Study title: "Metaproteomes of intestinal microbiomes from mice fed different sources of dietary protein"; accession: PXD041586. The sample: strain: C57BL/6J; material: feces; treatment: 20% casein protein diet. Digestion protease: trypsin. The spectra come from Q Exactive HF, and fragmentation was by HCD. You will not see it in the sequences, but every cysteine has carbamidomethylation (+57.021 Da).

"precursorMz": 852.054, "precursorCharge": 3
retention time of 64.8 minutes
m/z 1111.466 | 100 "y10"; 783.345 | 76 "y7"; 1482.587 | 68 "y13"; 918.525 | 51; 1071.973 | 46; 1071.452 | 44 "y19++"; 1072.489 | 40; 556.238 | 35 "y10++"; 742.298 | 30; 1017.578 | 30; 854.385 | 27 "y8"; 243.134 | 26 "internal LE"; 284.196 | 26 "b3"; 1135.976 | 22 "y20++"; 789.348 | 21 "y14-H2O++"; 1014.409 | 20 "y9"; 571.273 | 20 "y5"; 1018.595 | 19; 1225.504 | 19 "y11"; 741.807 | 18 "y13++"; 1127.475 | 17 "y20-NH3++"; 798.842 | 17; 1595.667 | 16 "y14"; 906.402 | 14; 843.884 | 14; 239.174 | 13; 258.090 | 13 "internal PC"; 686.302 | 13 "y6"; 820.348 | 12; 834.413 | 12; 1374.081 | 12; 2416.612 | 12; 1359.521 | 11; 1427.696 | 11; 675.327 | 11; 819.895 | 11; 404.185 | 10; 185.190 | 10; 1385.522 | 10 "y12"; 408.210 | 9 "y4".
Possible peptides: {"GLLESEDSKLPCNPCAPDYSSSK": "99%"}
Mods: only the fixed ones; Molecular formula: C106H168N28O41S2; Bonds covered: 13 of 22; Protein: Keratin, type I cuticular Ha5 (Krt35, Q497I4)